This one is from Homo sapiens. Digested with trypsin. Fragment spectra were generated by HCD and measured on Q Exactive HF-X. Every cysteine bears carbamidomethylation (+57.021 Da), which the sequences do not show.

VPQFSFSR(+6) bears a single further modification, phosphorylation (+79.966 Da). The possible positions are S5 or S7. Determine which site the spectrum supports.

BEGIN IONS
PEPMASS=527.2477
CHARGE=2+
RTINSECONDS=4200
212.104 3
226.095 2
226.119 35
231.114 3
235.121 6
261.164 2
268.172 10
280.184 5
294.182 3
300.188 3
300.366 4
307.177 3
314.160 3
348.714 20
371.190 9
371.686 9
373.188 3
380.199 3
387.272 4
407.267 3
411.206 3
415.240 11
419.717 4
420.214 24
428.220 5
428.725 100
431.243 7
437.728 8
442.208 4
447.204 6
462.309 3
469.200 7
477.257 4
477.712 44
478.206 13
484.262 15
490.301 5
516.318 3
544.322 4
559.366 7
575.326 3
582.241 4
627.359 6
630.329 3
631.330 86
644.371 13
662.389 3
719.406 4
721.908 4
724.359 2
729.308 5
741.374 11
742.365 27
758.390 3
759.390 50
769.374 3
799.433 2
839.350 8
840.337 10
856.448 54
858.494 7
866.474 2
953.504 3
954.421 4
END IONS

The modification is placed on S5, which gives VPQFS(ph)FSR(+6). Modification at S5 explains y2 at 268.172 and y3 at 415.240; modification at S7 does not.

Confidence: near certain, 99%
What each peak is: y7-H3PO4++ 428.725; y5-H3PO4 631.330; y7-H3PO4 856.448; y6-H3PO4 759.390; y7++ 477.712; internal PQ 226.119; y4-H3PO4 484.262; y3 415.240; y2 268.172; y6-NH3 840.337; y6-H2O 839.350; y7-NH3++ 469.200; y5 729.308; y4 582.241; y7 954.421; internal PQF 373.188; y6-H3PO4++ 380.199; b3-H2O 307.177